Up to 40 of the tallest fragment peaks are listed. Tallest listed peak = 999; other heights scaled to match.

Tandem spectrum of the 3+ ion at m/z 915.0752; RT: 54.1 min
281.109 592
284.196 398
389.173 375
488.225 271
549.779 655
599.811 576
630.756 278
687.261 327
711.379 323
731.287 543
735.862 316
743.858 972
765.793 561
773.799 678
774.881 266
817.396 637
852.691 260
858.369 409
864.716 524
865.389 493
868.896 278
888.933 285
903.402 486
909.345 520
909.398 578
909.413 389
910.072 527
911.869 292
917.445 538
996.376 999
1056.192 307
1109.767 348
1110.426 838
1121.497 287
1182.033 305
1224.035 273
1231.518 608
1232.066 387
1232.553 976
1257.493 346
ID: GILGYTEHQVVSSDFNSDTHSSTFD
Est. probability: 90%
Chemical formula: C118H171N31O45 | Share of listed intensity explained: 44% | Bond coverage: 9 of 24 | Organism: Homo sapiens | Neutral mass: 2742.204 Da
What each peak is:
996.376  y9
743.858  b14^2
1110.426  y10
773.799  y14^2
549.779  b10^2
817.396  b15^2
281.109  y2
909.398  parent-NH3^3
909.345  y8
858.369  y23^3
284.196  b3
909.413  b17-NH3^2
1232.066  b23^2
1257.493  y11

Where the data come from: The sample comes from Homo sapiens. The sample: material: esophagogastric junction tissue. The proteins underwent trypsin digestion. Tandem mass spectra were obtained on autoflex.